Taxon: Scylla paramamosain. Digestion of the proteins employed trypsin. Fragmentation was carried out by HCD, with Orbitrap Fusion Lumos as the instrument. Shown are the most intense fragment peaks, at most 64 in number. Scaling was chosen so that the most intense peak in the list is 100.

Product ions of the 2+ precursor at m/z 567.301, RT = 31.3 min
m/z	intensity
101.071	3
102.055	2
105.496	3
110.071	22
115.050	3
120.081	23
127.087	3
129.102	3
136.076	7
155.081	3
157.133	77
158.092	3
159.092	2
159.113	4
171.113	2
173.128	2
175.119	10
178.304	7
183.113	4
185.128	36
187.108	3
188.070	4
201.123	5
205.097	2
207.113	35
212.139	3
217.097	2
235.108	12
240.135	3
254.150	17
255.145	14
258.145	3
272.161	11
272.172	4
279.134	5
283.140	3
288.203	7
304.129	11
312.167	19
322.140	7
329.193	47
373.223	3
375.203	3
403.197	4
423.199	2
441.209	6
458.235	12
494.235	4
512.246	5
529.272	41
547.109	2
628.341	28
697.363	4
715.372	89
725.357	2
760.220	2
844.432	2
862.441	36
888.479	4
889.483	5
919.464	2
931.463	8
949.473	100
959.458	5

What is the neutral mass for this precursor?
It comes to 1132.587 Da, via (m/z − 1.00728) × 2.

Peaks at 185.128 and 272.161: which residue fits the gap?
They sit 87.033 apart, and that matches serine (S) (residue mass 87.032).

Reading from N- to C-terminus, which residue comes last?
Arginine, i.e. R.

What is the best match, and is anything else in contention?
ALSFSVAEGPR
Chance of being right: 99%

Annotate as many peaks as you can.
102.06 [imm(E)], 120.08 [imm(F)], 127.09 [GP-CO internal], 155.08 [GP internal], 157.13 [a2], 158.09 [y1-NH3], 159.11 [SV-CO internal], 171.11 [VA internal], 173.13 [LS-CO internal], 175.12 [y1], 183.11 [LS-H2O internal], 185.13 [b2], 187.11 [SV internal], 201.12 [LS internal], 207.11 [SF-CO internal], 217.10 [SF-H2O internal], 235.11 [SF internal], 240.14 [SVA-H2O internal], 254.15 [b3-H2O], 255.15 [y2-NH3], 258.15 [SVA internal], 272.16 [b3], 272.17 [y2], 304.13 [SFS-H2O internal], 312.17 [y3-NH3], 322.14 [SFS internal], 329.19 [y3], 441.21 [y4-NH3], 458.24 [y4], 512.25 [y5-NH3], 529.27 [y5], 628.34 [y6], 697.36 [y7-H2O], 715.37 [y7], 931.46 [y9-H2O], 949.47 [y9]

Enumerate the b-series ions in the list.
b2 and b3.